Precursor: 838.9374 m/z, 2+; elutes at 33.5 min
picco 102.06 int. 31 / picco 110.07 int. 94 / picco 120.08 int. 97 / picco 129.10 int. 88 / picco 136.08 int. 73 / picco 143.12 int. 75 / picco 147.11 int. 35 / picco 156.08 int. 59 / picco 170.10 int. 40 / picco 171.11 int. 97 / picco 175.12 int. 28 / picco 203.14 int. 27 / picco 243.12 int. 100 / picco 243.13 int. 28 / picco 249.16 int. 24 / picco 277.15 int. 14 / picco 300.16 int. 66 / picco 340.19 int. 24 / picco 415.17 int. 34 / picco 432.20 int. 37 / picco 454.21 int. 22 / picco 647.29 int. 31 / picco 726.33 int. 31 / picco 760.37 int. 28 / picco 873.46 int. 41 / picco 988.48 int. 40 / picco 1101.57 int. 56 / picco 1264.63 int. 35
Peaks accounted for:
ion	m/z
y1	175.12
y3	432.20
y5	647.29
y6	760.37
y7	873.46
y8	988.48
y9	1101.57
y10	1264.63
b2	171.11
b3	300.16
y3-NH3	415.17
a2	143.12
int(LE)	243.13
int(LY-CO)	249.16
int(LY)	277.15
immonium E	102.06
immonium Y	136.08
ID: GLELYLDLLSQPC(+57.02)R
Conf.: confident
Alternatives: -
Calculated monoisotopic mass: 1675.8603 Da
Explained intensity: 54%
Cleavages seen: 10 of 13
Observed mass: 1675.860 Da

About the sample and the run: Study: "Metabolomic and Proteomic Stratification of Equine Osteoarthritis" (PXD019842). The sample material stems from Equus caballus. Recorded for this sample: material: synovial fluid; extract: ProteoMiner depleted. Enzymatic digestion was performed using trypsin. Data were collected on Q Exactive.